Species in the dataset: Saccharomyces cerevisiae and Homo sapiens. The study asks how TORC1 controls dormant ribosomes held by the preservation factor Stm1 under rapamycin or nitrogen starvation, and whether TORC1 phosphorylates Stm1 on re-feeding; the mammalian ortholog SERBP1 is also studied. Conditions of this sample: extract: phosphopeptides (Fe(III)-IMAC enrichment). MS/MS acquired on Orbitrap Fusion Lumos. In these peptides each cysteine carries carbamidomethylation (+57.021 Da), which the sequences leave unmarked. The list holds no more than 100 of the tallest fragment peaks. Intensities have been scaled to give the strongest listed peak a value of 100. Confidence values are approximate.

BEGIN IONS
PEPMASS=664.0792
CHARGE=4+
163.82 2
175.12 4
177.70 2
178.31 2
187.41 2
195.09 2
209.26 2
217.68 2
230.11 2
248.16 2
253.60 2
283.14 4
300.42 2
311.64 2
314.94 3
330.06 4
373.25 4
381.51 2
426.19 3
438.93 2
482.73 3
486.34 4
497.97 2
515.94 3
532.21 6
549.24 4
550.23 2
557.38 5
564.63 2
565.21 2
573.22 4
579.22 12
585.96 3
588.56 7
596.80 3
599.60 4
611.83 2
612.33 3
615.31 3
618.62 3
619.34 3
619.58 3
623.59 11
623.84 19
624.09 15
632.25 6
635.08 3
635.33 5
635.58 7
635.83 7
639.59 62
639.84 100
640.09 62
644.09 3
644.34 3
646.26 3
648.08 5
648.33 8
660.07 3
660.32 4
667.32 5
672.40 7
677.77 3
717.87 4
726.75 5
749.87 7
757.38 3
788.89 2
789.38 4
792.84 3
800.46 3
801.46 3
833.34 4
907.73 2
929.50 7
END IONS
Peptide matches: {"RLS[+79.9663]REEIINEM[+15.9949]EKEQDAIVVR": "99%"}
Modified residues: phosphorylation on S3 and oxidation on M11
Molecular formula: C107H186N33O41PS
Error: -2.5 ppm
Bond coverage: 10 of 20
Order taken from the database: R1-E6, N9-K13
Assignments: y1 (175.12) | b4-H3PO4++ (248.16) | y3 (373.25) | b6++ (426.19) | b7++ (482.73) | y4 (486.34) | y5 (557.38) | b10-H3PO4++ (611.83) | b10-H3PO4++ isotope (612.33) | b14+++ (618.62) | precursor-H3PO4++++ (639.59) | precursor-H3PO4++++ isotope (639.84) | precursor-H3PO4++++ 2nd isotope (640.09) | precursor-CH4SO++++ (648.08) | precursor-CH4SO++++ isotope (648.33) | y6 (672.40) | b12-H3PO4++ (749.87) | y13++ (788.89) | y13++ isotope (789.38) | y7 (800.46) | y7 isotope (801.46) | y8 (929.50)